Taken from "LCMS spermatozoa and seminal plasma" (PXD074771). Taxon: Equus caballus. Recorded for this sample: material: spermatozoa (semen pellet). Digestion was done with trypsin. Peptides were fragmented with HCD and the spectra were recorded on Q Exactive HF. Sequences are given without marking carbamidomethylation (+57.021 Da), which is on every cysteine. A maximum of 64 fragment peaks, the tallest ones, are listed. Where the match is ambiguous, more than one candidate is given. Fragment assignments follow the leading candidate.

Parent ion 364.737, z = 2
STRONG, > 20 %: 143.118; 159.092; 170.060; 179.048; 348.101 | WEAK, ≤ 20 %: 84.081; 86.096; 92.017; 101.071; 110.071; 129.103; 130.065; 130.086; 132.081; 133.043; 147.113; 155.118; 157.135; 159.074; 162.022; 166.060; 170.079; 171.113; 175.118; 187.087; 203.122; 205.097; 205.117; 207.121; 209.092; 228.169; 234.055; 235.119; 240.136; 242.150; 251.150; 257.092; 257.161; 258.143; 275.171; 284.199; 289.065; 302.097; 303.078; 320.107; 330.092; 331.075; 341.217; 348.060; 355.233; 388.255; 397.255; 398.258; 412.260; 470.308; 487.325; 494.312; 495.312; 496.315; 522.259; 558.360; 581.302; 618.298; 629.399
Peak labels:
* 143.118 = a2
* 558.360 = y5
* 629.399 = y6
* 171.113 = b2
* 86.096 = imm L/I
* 242.150 = b3
* 388.255 = y3
* 275.171 = y2
* 258.143 = y2-NH3
* 487.325 = y4
* 147.113 = y1
* 129.103 = y1-H2O
* 257.161 = y2-H2O
* 284.199 = AVI internal
* 341.217 = b4
* 355.233 = AAVI internal
* 130.086 = y1-NH3
* 101.071 = imm Q
* 84.081 = imm K-NH3
Proposed peptide: VAAVIQK 99%
Formula: C33H61N9O9 | Monoisotopic mass: 727.4592 Da | Bonds covered: 6 of 6 | Species: Equus caballus | Observed mass: 727.459 Da